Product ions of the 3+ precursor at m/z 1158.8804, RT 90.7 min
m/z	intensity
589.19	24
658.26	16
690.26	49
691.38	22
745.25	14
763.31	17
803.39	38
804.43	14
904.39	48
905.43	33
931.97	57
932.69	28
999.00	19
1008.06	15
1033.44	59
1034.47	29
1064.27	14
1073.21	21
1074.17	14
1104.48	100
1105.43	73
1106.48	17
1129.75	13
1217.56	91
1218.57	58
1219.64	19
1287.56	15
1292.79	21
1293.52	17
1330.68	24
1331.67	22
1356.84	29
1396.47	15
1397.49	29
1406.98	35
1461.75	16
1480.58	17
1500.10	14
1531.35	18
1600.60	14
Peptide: GGGDETFVQGRYEGFGPN(deam)GSMIIAETLTSNVNR, tentative, 60% / GGGDETFVQGR(cit)YEGFGPNGSMIIAETLTSNVNR, speculative, 20% / none of these, speculative, 20%
Too few site-determining ions to place the modification firmly.
Precursor neutral mass: 3473.619 Da
Fragment matches for the first candidate: 589.19 (y(5)), 690.26 (y(6)), 803.39 (y(7)), 904.39 (y(8)), 1033.44 (y(9)), 1217.56 (y(11)), 1330.68 (y(12)), 1461.75 (y(13)), 1292.79 (y(24)^2), 1356.84 (y(25)^2), 763.31 (b(8)), 1396.47 (b(13)), 1600.60 (b(15)), 1073.21 (b(21)^2), 1129.75 (b(22)^2), 745.25 (b(8)-18), 691.38 (y(6)+i), 804.43 (y(7)+i), 905.43 (y(8)+i), 1034.47 (y(9)+i), 1218.57 (y(11)+i), 1331.67 (y(12)+i)

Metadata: Digest: trypsin. Setup: Orbitrap Fusion, HCD. Low-resolution MS/MS; allow 0.5 m/z on fragment masses.